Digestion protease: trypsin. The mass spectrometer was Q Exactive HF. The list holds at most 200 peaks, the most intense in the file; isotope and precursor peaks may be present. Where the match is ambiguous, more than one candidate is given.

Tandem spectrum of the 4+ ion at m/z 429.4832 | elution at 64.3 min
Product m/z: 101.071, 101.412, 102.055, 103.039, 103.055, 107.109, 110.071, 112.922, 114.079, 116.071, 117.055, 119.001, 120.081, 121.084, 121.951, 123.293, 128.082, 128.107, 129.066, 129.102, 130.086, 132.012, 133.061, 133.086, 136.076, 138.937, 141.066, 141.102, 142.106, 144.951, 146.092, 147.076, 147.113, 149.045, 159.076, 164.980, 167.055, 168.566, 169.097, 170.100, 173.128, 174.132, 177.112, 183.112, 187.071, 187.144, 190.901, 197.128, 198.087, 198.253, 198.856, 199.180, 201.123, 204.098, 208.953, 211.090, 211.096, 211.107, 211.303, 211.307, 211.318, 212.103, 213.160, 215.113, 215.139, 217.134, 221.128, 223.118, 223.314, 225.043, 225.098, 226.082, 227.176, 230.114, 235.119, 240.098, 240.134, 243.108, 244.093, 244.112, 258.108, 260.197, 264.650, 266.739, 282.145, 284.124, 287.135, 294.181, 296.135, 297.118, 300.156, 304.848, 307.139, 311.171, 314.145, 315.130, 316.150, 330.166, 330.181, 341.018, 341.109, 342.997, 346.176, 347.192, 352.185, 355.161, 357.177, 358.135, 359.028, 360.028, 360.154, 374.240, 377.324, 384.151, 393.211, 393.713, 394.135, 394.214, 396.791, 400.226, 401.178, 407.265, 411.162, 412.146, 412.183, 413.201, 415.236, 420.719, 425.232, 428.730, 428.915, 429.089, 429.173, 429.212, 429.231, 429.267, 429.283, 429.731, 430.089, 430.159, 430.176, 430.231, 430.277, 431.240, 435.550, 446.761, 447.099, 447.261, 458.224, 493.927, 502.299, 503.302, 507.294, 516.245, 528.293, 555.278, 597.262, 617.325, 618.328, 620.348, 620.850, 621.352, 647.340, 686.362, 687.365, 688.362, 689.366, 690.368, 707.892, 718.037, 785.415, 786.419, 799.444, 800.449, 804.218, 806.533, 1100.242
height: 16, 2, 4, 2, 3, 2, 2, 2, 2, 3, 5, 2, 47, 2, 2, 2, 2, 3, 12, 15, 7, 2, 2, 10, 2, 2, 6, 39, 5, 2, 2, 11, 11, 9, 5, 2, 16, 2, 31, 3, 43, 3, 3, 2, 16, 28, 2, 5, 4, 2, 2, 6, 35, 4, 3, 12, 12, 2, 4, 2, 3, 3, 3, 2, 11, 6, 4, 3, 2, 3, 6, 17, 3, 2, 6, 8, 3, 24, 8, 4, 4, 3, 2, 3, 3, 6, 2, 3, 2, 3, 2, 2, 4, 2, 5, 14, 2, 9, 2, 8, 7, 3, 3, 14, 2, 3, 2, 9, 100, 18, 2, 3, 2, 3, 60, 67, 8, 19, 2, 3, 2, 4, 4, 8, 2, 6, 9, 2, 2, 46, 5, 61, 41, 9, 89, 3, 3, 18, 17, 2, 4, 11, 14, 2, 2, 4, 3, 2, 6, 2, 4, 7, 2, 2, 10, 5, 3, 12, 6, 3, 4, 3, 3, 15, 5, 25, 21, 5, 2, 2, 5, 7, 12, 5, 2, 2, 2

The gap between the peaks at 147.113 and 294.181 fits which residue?
The match is phenylalanine (F): gap 147.068, residue mass 147.068.

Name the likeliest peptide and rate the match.
1. TVEQPFTILSAPHFK, 0.99

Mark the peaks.
101.071 -> imm Q, 102.055 -> imm E, 110.071 -> imm H, 120.081 -> imm F, 121.084 -> imm F isotope, 129.102 -> y1-18, 130.086 -> y1-17, 147.113 -> y1, 173.128 -> a2, 174.132 -> a2 isotope, 183.112 -> b2-18, 201.123 -> b2, 264.650 -> y4^2, 294.181 -> y2, 304.848 -> y8^3, 330.166 -> b3, 346.176 -> internal PFT, 347.192 -> y12^4, 355.161 -> internal EQP, 357.177 -> internal VEQ, 400.226 -> y7^2, 425.232 -> parent-17^4, 430.231 -> a4, 431.240 -> y3, 458.224 -> b4, 507.294 -> y9^2, 528.293 -> y4, 555.278 -> b5, 620.348 -> y11-18^2, 620.850 -> y11-18^2 isotope, 621.352 -> y11-18^2 2nd isotope, 686.362 -> y6, 687.365 -> y6 isotope, 799.444 -> y7, 800.449 -> y7 isotope